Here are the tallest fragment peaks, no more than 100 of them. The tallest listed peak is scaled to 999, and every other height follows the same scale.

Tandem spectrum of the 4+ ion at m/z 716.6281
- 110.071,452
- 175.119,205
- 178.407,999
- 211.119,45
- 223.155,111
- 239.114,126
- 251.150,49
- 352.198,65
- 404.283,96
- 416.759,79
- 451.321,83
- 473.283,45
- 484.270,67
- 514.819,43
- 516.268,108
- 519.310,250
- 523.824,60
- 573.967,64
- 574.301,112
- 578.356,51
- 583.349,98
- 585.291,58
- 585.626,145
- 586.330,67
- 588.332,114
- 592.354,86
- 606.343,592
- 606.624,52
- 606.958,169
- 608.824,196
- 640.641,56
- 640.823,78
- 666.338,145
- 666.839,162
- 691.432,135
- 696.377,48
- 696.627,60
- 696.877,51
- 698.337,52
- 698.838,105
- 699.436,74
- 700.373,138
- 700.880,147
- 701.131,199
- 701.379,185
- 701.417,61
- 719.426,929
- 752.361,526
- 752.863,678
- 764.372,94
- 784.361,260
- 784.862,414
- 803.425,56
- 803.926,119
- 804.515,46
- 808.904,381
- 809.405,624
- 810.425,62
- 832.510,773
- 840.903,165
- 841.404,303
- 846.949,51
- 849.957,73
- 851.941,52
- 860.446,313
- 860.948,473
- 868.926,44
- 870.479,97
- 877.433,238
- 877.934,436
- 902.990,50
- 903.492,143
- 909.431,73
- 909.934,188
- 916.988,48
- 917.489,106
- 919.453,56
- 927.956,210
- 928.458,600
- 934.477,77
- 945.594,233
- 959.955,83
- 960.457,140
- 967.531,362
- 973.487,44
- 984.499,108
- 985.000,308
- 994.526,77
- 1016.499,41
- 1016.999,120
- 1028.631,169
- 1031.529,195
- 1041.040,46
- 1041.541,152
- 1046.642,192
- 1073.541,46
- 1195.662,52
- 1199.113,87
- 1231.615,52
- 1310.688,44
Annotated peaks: 175.119 = y1 | 764.372 = y6 | 934.477 = y8 | 1031.529 = y9 | 516.268 = y9²⁺ | 698.337 = y12²⁺ | 784.361 = y14²⁺ | 840.903 = y15²⁺ | 909.431 = y16²⁺ | 606.624 = y16³⁺ | 959.955 = y17²⁺ | 1016.499 = y18²⁺ | 404.283 = b1 | 519.310 = b2 | 606.343 = b3 | 719.426 = b4 | 832.510 = b5 | 945.594 = b6 | 1046.642 = b7 | 592.354 = b8²⁺ | 803.425 = b12²⁺ | 860.446 = b13²⁺ | 916.988 = b14²⁺ | 586.330 = y5-CH4SO | 700.373 = y6-CH4SO | 870.479 = y8-CH4SO | 967.531 = y9-CH4SO | 484.270 = y9-CH4SO²⁺ | 666.338 = y12-CH4SO²⁺ | 752.361 = y14-CH4SO²⁺ | 808.904 = y15-CH4SO²⁺ | 877.433 = y16-CH4SO²⁺ | 927.956 = y17-CH4SO²⁺ | 984.499 = y18-CH4SO²⁺ | 588.332 = b3-H2O | 701.417 = b4-H2O | 1028.631 = b7-H2O | 583.349 = b8-H2O²⁺ | 691.432 = a4 | 804.515 = a5 | 352.198 = int(LTH) | 110.071 = immonium H | 666.839 = y12-CH4SO²⁺ iso1 | 752.863 = y14-CH4SO²⁺ iso1 | 784.862 = y14²⁺ iso1 | 809.405 = y15-CH4SO²⁺ iso1 | 841.404 = y15²⁺ iso1 | 860.948 = b13²⁺ iso1 | 877.934 = y16-CH4SO²⁺ iso1 | 960.457 = y17²⁺ iso1
Best candidate: (tmtpro)-VDSILLTHIGDDNLPGINSM(ox)LQR plus a sodium ion in place of a proton (+21.982 Da), site not determined - probable
From protein: Microtubule-associated protein 1B (MAP1B, P46821)
Species: Homo sapiens
Measured neutral mass: 2862.483 Da

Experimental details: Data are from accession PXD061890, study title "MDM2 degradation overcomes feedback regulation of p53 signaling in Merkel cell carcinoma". Sample species: Homo sapiens. Peptides were produced with trypsin as the protease. These are HCD spectra acquired on Orbitrap Fusion Lumos.